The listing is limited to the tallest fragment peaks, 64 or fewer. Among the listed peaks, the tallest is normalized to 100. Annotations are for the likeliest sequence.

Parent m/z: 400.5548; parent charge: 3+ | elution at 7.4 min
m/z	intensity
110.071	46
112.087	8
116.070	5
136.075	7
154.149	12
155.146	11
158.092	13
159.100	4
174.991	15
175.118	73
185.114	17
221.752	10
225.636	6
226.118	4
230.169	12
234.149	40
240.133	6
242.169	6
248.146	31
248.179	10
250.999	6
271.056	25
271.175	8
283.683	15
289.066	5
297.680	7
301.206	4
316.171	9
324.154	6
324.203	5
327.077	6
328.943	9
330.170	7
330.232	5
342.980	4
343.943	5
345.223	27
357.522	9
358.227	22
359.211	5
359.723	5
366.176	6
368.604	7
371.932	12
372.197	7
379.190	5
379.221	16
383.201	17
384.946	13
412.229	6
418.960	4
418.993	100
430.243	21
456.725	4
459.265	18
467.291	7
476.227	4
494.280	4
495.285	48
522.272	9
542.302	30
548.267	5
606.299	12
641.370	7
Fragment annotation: 175.118 is y1, 345.223 is y3, 459.265 is y4, 606.299 is y5, 358.227 is b1, 495.285 is b2, 248.146 is b2 2+, 297.680 is b3 2+, 456.725 is b6 2+, 158.092 is y1-NH3, 271.175 is y2-NH3, 542.302 is y5-CH4SO, 641.370 is y6-CH4SO, 330.232 is a1, 467.291 is a2, 379.221 is precursor-CH4SO 3+, 110.071 is immonium H, 112.087 is immonium R-NH3, 230.169 is cleaved tag
Peptide: (+229.16)-QHVM(+15.99)NGLR, secure
Mass error: -1.5 ppm
Share of listed intensity explained: 44%
Cleavages seen: 7 of 7
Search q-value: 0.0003
Measured neutral mass: 1198.643 Da

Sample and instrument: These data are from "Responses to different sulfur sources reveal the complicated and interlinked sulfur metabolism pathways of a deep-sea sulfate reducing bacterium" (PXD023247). The analysed material came from Oceanidesulfovibrio marinus. Sample conditions: run type: fraction series; strain: CS1; material: cells. Digestion: trypsin. The instrument in this experiment was Q Exactive Plus; ions were fragmented by HCD.